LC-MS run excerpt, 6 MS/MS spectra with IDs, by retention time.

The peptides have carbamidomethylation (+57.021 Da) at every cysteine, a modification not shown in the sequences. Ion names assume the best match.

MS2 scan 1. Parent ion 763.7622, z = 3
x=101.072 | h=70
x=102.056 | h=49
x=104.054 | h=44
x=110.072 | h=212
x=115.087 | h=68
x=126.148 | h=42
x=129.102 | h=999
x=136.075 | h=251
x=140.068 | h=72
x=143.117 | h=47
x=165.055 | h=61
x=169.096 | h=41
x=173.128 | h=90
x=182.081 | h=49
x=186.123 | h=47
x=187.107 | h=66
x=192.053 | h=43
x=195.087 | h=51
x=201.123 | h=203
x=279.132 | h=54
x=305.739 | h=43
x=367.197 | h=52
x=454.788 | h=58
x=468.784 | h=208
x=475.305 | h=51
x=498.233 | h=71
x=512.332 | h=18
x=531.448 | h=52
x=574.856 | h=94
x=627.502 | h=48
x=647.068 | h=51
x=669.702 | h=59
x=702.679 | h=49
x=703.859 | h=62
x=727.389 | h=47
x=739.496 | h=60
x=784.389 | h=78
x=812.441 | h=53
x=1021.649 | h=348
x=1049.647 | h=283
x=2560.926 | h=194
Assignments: 182.081 (y(1)), 367.197 (y(3)), 498.233 (y(4)), 727.389 (y(6)), 784.389 (y(7)), 201.123 (b(2)), 468.784 (b(9)++), 1049.647 (b(10)), 574.856 (b(11)++), 173.128 (a(2)), 1021.649 (a(10)), 102.056 (imm E), 104.054 (imm M), 110.072 (imm H), 136.075 (imm Y)
Sequence: LSVKAKTAHIVLEDGTKMKGY, probability 90%
Matched intensity: 46%
From protein: Carbamoyl-phosphate synthase [ammonia], mitochondrial (Cps1, Q8C196)
Protein's organism: Mus musculus
Stretches of unproven order: L1-S2, V3-H9, L12-D14, T16-K17, K19-G20

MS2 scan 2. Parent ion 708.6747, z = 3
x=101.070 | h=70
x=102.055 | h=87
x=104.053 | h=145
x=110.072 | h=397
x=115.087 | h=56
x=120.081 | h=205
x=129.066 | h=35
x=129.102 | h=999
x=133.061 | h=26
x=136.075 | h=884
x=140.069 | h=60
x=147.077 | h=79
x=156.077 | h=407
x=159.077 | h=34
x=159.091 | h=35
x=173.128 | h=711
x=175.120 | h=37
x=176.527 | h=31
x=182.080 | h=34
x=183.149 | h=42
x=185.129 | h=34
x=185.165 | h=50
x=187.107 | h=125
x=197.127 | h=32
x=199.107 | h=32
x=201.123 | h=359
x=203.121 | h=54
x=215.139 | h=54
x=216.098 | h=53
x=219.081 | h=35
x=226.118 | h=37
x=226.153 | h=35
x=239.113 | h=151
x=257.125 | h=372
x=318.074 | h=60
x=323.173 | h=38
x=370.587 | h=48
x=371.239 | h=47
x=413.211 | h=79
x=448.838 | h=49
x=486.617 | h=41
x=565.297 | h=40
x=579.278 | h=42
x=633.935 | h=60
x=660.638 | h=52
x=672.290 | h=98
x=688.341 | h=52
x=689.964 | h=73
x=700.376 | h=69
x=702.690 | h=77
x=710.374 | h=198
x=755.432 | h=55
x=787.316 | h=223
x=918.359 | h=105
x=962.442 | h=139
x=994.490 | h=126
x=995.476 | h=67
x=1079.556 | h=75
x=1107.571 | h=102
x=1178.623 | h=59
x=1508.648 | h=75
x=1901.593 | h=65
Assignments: 156.077 (y(1)), 257.125 (y(2)), 129.066 (y(2)++), 413.211 (y(4)), 672.290 (y(7)), 787.316 (y(8)), 918.359 (y(9)), 962.442 (y(19)++), 201.123 (b(2)), 579.278 (b(6)), 994.490 (b(10)), 1107.571 (b(11)), 239.113 (y(2)-H2O), 173.128 (a(2)), 159.077 (internal-AS), 216.098 (internal-ASG), 104.053 (imm M), 110.072 (imm H), 136.075 (imm Y)
Sequence: SLYASGRTTGIVMDSGDGVTH, probability 99%
Matched intensity: 56%
Stretches of unproven order: S1-L2, Y3-G6, R7-G10, S15-D17, G18-V19

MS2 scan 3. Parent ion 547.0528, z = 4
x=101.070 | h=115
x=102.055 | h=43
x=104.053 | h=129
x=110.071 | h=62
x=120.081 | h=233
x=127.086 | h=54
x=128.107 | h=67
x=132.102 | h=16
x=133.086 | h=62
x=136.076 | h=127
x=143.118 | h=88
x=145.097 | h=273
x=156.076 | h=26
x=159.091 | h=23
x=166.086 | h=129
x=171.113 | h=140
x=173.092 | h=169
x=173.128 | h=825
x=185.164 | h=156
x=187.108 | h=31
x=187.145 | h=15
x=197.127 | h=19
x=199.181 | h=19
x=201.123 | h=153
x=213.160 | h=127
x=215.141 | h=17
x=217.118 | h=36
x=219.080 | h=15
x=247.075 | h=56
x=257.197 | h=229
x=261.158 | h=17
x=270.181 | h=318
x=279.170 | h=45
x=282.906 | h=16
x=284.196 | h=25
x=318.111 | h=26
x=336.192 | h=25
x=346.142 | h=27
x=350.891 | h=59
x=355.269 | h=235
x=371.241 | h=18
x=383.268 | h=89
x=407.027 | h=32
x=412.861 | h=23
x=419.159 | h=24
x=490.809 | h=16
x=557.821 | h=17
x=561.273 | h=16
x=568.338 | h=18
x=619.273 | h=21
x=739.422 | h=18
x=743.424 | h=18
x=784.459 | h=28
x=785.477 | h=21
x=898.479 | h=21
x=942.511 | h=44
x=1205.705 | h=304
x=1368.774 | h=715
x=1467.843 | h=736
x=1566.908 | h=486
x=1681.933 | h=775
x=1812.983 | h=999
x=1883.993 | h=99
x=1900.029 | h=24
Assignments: 1205.705 (y(10)), 1368.774 (y(11)), 1467.843 (y(12)), 1566.908 (y(13)), 1681.933 (y(14)), 1812.983 (y(15)), 942.511 (y(16)++), 201.123 (b(2)), 619.273 (b(6)), 898.479 (y(15)-NH3++), 173.128 (a(2)), 145.097 (internal-TA-CO), 173.092 (internal-TA), 219.080 (internal-MD-CO), 247.075 (internal-MD), 318.111 (internal-AMD), 346.142 (internal-MDV), 371.241 (internal-RTL), 419.159 (internal-TAMD), 101.070 (imm Q), 104.053 (imm M), 136.076 (imm Y)
Sequence: TVTAMDVVYALKRQGRTLY, probability 90%
Matched intensity: 69%
Stretches of unproven order: T1-V2, A10-Y19

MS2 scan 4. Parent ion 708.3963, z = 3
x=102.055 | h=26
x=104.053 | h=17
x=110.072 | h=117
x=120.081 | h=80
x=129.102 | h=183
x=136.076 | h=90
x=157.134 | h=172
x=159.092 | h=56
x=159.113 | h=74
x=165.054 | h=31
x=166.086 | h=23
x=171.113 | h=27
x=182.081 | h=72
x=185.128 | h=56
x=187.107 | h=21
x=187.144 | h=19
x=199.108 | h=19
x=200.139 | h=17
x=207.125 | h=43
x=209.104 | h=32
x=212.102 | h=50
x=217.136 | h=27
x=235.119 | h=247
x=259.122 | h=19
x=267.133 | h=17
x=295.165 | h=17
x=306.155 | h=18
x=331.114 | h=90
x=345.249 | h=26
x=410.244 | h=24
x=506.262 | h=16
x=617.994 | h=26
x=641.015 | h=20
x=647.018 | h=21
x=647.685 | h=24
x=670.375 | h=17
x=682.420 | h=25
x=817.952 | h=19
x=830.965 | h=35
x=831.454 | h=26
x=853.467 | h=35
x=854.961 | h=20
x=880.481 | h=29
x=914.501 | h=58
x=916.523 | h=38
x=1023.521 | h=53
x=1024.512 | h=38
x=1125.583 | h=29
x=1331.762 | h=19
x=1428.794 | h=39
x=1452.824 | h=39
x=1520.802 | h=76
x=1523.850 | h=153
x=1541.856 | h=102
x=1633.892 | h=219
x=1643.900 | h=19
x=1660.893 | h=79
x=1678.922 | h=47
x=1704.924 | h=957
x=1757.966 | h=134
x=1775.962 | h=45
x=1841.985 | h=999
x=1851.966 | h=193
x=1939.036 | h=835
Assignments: 182.081 (y(1)), 1520.802 (y(13)), 1633.892 (y(14)), 1704.924 (y(15)), 1841.985 (y(16)), 1939.036 (y(17)), 647.018 (y(17)+++), 185.128 (b(2)), 157.134 (a(2)), 207.125 (internal-PH-CO), 209.104 (internal-HA), 235.119 (internal-PH), 306.155 (internal-PHA), 110.072 (imm H), 136.076 (imm Y)
Sequence: ALPHAILRLDLAGRDLTDY, probability 90%
Matched intensity: 64%
Stretches of unproven order: A1-L2, L7-D18

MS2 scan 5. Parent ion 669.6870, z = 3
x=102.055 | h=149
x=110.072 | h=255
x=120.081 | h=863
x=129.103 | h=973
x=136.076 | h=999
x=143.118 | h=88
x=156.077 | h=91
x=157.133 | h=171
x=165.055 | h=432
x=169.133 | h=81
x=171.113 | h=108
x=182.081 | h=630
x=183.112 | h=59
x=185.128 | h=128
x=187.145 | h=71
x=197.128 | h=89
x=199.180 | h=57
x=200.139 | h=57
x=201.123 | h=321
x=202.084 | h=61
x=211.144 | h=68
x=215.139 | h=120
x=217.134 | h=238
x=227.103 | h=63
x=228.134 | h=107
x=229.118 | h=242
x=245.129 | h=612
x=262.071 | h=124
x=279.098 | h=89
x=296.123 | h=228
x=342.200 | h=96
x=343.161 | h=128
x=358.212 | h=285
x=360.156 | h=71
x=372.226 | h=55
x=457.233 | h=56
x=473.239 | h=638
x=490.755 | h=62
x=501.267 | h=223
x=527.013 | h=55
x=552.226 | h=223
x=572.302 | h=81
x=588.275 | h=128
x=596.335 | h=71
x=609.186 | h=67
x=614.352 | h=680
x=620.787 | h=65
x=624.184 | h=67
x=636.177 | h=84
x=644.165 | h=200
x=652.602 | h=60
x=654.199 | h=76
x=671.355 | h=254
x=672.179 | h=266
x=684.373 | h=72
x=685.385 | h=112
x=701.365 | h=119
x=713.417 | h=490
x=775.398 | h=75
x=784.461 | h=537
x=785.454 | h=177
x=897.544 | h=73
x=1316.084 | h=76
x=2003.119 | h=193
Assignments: 182.081 (y(1)), 296.123 (y(2)), 372.226 (b(4)), 501.267 (b(5)), 614.352 (b(6)), 713.417 (b(7)), 784.461 (b(8)), 897.544 (b(9)), 279.098 (y(2)-NH3), 596.335 (b(6)-H2O), 342.200 (internal-VEI), 343.161 (internal-IND), 358.212 (internal-PFI), 360.156 (internal-DPF), 473.239 (internal-DPFI), 102.055 (imm E), 120.081 (imm F), 136.076 (imm Y)
Sequence: SGKVEIVAINDPFIDLNY, probability 90%
Matched intensity: 47%
Stretches of unproven order: S1-V4, N10-L16

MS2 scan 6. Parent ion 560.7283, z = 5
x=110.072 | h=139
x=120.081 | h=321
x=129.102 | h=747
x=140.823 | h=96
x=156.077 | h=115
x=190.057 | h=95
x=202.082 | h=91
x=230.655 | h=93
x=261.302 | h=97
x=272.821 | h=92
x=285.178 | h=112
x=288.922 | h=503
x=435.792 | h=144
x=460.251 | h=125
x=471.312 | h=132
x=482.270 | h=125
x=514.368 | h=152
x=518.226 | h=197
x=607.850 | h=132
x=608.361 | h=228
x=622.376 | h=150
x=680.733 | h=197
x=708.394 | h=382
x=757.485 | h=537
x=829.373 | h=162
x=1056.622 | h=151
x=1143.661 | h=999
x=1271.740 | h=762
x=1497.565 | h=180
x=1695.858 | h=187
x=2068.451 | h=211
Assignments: 514.368 (y(4)), 757.485 (y(6)), 435.792 (y(7)++), 471.312 (y(8)++), 1056.622 (y(9)), 1143.661 (y(10)), 607.850 (y(11)++), 708.394 (y(13)++), 680.733 (y(18)+++), 1271.740 (b(10)), 482.270 (b(4)-H2O), 202.082 (internal-SN), 120.081 (imm F)
Sequence: KNKEIFLRELISNASDALDKIRLI, probability 90%
Matched intensity: 54%
From protein: Endoplasmin (Hsp90b1, P08113)
Protein's organism: Mus musculus
Stretches of unproven order: K1-F6, L7-L10, S12-N13, D19-K20, I21-I24

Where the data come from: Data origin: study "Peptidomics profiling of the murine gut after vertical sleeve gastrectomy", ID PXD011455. The analysed material came from Mus musculus. Recorded for this sample: extract: 80% acetonitrile supernatant, HLB solid phase extraction, reduced and alkylated peptides. Peptides analyzed as is, no protease digest. These spectra were measured on Q Exactive.